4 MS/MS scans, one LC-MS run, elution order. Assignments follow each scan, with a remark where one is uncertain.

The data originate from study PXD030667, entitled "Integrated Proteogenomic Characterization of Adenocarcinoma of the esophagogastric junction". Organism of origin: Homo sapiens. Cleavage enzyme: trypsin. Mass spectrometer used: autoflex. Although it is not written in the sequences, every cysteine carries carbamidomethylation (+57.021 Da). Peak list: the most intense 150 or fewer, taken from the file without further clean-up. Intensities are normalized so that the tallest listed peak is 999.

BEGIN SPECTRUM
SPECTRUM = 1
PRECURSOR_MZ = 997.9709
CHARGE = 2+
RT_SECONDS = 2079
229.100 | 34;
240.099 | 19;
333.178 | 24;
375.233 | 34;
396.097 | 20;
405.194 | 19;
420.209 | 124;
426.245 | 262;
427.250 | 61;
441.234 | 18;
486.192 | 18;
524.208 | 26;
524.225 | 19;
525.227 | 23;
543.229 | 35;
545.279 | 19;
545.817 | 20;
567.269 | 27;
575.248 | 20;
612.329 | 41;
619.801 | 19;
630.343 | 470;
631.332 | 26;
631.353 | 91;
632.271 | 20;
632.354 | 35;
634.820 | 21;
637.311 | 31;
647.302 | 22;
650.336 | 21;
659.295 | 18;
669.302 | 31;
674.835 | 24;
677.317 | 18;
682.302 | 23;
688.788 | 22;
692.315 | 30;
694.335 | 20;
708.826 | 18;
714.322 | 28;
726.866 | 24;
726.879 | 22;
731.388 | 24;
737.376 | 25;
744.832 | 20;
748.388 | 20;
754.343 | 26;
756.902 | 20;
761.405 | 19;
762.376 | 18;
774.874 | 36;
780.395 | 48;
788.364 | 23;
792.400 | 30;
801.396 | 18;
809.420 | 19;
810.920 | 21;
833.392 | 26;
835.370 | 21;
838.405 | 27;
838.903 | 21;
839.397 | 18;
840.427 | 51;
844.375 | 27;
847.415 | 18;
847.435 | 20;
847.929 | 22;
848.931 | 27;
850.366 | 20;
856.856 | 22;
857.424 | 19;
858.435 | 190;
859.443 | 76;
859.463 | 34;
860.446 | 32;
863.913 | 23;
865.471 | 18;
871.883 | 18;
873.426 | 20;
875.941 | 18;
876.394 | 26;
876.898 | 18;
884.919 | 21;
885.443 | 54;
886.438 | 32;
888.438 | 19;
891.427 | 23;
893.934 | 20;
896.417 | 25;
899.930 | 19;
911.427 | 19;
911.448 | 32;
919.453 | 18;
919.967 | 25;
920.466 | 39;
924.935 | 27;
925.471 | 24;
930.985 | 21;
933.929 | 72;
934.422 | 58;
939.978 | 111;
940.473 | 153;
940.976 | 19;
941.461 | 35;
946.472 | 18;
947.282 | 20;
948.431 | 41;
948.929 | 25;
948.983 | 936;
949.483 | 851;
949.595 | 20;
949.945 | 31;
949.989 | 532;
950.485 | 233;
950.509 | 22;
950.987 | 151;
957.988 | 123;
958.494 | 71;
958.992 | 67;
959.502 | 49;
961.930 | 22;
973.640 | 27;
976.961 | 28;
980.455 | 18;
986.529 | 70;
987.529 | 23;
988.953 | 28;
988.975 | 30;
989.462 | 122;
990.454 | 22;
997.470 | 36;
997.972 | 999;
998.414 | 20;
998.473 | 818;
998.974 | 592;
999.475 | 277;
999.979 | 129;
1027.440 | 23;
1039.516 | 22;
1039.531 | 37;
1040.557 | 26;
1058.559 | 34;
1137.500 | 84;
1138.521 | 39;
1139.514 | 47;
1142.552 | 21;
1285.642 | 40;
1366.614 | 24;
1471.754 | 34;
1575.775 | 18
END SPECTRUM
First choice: SRLS[Phospho]PAGEMKPMPLSEGK (prob. 0.50); else S[Phospho]RLSPAGEMKPMPLSEGK (prob. 0.45)
Positional isomers that this scan does not fully resolve.
Identified fragments, assuming the first:
  229.100 internal PM
  333.178 y(3)
  420.209 y(4)
  426.245 b(4)-H3PO4
  427.250 b(4)-H3PO4 iso1
  524.225 b(4)
  612.329 y(6)-H2O
  630.343 y(6)
  692.315 b(6)
  780.395 b(8)-H3PO4
  788.364 b(14)²⁺
  840.427 y(8)-H2O
  847.435 b(16)-H3PO4²⁺
  858.435 y(8)
  859.443 y(8) iso1
  860.446 y(8) iso2
  875.941 b(17)-H3PO4²⁺
  876.394 y(16)²⁺
  876.898 y(16)²⁺ iso1
  896.417 b(16)²⁺
  911.448 b(9)-H3PO4
  924.935 b(17)²⁺
  948.983 precursor-H3PO4²⁺
  949.483 precursor-H3PO4²⁺ iso1
  949.989 precursor-H3PO4²⁺ iso2
  950.485 precursor-H3PO4²⁺ iso3
  986.529 y(9)
  987.529 y(9) iso1
  988.975 precursor-H2O²⁺
  989.462 precursor-NH3²⁺
  997.972 precursor²⁺
  998.473 precursor²⁺ iso1
  998.974 precursor²⁺ iso2
  999.475 precursor²⁺ iso3
  1039.531 b(10)-H3PO4
  1137.500 b(10)
  1285.642 y(12)-H2O
  1471.754 y(14)

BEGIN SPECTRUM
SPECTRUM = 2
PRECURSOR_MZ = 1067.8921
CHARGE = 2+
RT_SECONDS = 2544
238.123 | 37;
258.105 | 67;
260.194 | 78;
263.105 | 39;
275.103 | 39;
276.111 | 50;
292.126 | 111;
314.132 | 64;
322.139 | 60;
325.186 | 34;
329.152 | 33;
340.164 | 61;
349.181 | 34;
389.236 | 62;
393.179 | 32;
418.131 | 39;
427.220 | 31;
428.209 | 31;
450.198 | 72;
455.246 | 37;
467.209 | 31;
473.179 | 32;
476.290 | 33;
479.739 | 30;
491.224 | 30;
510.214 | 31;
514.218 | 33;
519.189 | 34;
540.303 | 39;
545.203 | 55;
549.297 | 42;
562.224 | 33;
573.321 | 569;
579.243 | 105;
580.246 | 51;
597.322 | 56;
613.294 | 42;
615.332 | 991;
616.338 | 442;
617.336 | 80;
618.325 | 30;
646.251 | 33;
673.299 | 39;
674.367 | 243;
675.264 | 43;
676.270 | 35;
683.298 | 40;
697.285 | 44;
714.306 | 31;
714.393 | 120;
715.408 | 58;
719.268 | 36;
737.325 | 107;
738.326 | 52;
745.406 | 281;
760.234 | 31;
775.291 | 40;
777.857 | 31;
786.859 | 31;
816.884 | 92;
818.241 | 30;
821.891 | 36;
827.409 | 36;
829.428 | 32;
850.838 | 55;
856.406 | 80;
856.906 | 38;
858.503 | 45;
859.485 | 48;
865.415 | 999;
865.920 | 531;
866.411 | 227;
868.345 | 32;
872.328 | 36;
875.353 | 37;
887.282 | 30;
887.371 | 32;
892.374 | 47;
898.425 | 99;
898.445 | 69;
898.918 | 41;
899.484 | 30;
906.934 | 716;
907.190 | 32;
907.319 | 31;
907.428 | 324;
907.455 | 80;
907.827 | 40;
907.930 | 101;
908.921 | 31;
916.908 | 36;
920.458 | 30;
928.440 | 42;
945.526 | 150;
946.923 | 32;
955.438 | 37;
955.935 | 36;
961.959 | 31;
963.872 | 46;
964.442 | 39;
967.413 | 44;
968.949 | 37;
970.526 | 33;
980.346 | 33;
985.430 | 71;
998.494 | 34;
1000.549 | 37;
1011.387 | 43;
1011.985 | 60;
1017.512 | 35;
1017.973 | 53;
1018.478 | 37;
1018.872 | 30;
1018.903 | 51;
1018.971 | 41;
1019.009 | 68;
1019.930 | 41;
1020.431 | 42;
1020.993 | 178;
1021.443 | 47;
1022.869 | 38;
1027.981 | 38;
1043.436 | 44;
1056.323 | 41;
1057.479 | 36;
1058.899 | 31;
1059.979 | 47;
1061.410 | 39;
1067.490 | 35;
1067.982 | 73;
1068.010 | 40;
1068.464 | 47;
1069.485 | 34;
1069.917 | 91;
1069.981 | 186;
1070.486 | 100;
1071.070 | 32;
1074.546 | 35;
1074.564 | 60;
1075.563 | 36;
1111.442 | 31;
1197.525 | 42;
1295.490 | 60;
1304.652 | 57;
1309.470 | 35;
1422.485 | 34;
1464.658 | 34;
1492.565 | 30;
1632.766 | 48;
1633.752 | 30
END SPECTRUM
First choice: SAYQEYDS[Phospho]DS[Phospho]DVPEELK (prob. 0.65); else SAYQEY[Phospho]DSDS[Phospho]DVPEELK (prob. 0.25); else SAYQEY[Phospho]DS[Phospho]DSDVPEELK (prob. 0.10)
Positional isomers that this scan does not fully resolve.
Identified fragments, assuming the first:
  260.194 y(2)
  322.139 b(3)
  389.236 y(3)
  450.198 b(4)
  562.224 b(5)-NH3
  579.243 b(5)
  580.246 b(5) iso1
  597.322 y(5)-H2O
  615.332 y(5)
  616.338 y(5) iso1
  617.336 y(5) iso2
  714.393 y(6)
  829.428 y(7)
  898.445 y(8)-H3PO4
  907.319 y(14)²⁺
  907.827 y(14)²⁺ iso1
  980.346 y(15)-NH3²⁺
  1018.903 precursor-H3PO4²⁺
  1058.899 precursor-H2O²⁺
  1111.442 y(9)
  1295.490 y(11)-H3PO4
  1422.485 b(12)-H3PO4

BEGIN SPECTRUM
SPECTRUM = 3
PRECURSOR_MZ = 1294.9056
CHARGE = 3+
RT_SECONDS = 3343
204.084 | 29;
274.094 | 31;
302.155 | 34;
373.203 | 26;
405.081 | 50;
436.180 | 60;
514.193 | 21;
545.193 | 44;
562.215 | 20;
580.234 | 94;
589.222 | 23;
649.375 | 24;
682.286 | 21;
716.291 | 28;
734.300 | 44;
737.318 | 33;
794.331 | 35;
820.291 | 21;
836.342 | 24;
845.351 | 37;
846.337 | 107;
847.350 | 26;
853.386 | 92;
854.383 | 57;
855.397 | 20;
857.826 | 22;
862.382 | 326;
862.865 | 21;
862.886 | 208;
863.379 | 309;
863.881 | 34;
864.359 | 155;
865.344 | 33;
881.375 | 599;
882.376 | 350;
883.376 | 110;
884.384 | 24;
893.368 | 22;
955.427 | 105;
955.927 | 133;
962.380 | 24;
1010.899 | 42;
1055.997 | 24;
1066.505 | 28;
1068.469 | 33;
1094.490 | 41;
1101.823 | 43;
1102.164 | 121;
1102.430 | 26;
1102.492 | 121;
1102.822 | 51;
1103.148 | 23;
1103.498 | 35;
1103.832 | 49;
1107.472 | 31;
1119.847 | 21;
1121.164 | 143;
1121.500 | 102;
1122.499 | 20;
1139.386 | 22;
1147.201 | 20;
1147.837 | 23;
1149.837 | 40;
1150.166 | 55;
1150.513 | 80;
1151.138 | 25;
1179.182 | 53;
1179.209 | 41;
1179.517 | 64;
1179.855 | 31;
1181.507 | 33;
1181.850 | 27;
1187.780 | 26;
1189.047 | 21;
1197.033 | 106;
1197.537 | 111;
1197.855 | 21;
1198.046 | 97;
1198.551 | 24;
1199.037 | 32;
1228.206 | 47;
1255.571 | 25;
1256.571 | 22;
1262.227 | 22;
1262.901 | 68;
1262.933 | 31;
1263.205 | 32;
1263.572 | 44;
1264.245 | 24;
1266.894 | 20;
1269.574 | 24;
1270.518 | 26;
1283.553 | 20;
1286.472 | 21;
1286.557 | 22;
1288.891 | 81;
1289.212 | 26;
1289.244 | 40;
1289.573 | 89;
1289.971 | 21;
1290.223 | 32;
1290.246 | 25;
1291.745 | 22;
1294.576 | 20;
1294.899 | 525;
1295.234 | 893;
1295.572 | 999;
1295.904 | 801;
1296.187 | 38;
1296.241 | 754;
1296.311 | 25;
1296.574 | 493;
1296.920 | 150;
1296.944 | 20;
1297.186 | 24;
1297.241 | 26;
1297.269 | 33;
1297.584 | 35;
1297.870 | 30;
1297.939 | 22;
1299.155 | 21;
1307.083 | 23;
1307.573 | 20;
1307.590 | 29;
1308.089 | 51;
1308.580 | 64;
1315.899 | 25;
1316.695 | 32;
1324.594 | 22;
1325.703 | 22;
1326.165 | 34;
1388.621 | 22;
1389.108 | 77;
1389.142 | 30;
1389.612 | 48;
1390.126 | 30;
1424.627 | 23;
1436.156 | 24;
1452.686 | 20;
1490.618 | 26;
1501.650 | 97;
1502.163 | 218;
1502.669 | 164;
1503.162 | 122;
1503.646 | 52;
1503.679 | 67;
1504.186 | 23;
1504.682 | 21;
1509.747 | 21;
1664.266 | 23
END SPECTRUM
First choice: SNFSSGPGFPEYGYPADTVWPAMEQVSSRPTS[Phospho]PEK (prob. 0.65); else SNFSSGPGFPEYGYPADTVWPAMEQVSS[Phospho]RPTSPEK (prob. 0.10); else SNFSSGPGFPEYGYPADTVWPAMEQVSSRPT[Phospho]SPEK (prob. 0.05); else SNFSSGPGFPEYGYPADTVWPAMEQVS[Phospho]SRPTSPEK (prob. 0.05)
Positional isomers that this scan does not fully resolve.
Identified fragments, assuming the first:
  373.203 y(3)
  436.180 b(4)
  562.215 b(6)-H2O
  580.234 b(6)
  716.291 b(8)-H2O
  734.300 b(8)
  853.386 y(15)-H2O²⁺
  862.382 y(15)²⁺
  862.886 y(15)²⁺ iso1
  864.359 b(9)-NH3
  881.375 b(9)
  882.376 b(9) iso1
  883.376 b(9) iso2
  884.384 b(9) iso3
  955.427 y(16)²⁺
  955.927 y(16)²⁺ iso1
  1068.469 y(9)
  1107.472 b(11)
  1197.033 y(21)²⁺
  1197.537 y(21)²⁺ iso1
  1198.046 y(21)²⁺ iso2
  1198.551 y(21)²⁺ iso3
  1262.227 precursor-H3PO4³⁺
  1269.574 y(22)-H2O²⁺
  1270.518 b(12)
  1288.891 precursor-H2O³⁺
  1289.244 precursor-NH3³⁺
  1289.573 precursor-NH3³⁺ iso1
  1294.899 precursor³⁺
  1295.234 precursor³⁺ iso1
  1295.572 precursor³⁺ iso2
  1295.904 precursor³⁺ iso3
  1307.083 y(23)²⁺
  1307.573 y(23)²⁺ iso1
  1307.590 y(23)²⁺ iso1
  1308.089 y(23)²⁺ iso2
  1308.580 y(23)²⁺ iso3
  1388.621 y(24)²⁺
  1424.627 y(12)
  1452.686 y(26)-H3PO4²⁺
  1490.618 b(14)
  1501.650 y(26)²⁺
  1502.163 y(26)²⁺ iso1
  1502.669 y(26)²⁺ iso2
  1503.162 y(26)²⁺ iso3

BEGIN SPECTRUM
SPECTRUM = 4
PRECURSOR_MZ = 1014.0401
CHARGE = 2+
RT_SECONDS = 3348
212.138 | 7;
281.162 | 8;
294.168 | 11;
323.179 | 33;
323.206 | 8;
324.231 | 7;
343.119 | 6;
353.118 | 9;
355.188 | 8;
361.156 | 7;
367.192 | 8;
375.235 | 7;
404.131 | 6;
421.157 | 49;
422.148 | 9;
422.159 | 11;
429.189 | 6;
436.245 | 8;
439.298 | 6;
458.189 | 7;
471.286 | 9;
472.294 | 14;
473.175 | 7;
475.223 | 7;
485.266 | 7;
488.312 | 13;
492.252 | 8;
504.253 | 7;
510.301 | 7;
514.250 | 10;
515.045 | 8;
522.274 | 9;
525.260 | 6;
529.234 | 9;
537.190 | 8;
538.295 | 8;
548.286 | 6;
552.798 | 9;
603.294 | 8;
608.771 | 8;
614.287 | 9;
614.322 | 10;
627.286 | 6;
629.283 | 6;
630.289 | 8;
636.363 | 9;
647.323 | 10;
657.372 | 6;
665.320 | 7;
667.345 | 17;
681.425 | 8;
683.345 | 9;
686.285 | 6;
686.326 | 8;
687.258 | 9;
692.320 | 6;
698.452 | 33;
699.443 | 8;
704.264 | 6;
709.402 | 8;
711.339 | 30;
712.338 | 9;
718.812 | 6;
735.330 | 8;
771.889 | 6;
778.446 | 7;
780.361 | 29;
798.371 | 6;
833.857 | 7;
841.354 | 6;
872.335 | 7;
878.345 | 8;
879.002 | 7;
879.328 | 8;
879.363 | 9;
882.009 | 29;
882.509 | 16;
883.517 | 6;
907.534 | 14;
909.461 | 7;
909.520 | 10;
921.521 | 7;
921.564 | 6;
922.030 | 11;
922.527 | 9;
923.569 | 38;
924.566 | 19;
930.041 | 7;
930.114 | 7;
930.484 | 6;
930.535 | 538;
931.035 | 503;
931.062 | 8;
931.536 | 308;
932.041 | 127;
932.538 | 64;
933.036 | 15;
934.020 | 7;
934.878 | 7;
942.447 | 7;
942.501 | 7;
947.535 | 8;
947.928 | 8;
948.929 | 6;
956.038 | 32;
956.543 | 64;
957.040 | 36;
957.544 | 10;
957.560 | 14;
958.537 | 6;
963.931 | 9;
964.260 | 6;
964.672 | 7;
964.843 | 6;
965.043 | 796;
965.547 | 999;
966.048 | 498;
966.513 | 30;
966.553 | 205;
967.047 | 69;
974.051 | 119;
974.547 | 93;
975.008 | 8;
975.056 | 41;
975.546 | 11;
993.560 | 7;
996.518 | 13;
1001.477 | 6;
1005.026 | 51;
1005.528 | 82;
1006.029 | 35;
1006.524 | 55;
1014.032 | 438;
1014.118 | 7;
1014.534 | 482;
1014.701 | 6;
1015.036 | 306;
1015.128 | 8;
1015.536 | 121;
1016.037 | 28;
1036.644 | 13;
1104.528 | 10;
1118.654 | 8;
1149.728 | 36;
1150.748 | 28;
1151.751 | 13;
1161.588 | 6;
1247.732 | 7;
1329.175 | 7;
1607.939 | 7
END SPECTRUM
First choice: S[Phospho]PRPTGSDLLPGAPILSLR (prob. 0.90)
Bond coverage: 9 of 18; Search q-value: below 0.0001
Identified fragments:
  323.179 b(3)-H3PO4
  375.235 y(3)
  404.131 b(3)-NH3
  421.157 b(3)
  422.159 b(3) iso1
  458.189 internal PTGSD
  471.286 y(4)-NH3
  488.312 y(4)
  681.425 y(6)-NH3
  698.452 y(6)
  780.361 b(8)-H3PO4
  878.345 b(8)
  882.009 y(17)²⁺
  882.509 y(17)²⁺ iso1
  921.521 y(18)-H2O²⁺
  922.030 y(18)-NH3²⁺
  922.527 y(18)-NH3²⁺ iso1
  923.569 y(9)
  924.566 y(9) iso1
  930.535 y(18)²⁺
  931.035 y(18)²⁺ iso1
  931.536 y(18)²⁺ iso2
  932.041 y(18)²⁺ iso3
  965.043 precursor-H3PO4²⁺
  965.547 precursor-H3PO4²⁺ iso1
  966.048 precursor-H3PO4²⁺ iso2
  966.553 precursor-H3PO4²⁺ iso3
  1005.026 precursor-H2O²⁺
  1005.528 precursor-NH3²⁺
  1006.029 precursor-NH3²⁺ iso1
  1006.524 precursor-NH3²⁺ iso2
  1014.032 precursor²⁺
  1014.534 precursor²⁺ iso1
  1015.036 precursor²⁺ iso2
  1015.536 precursor²⁺ iso3
  1036.644 y(10)
  1149.728 y(11)
  1247.732 y(12)-NH3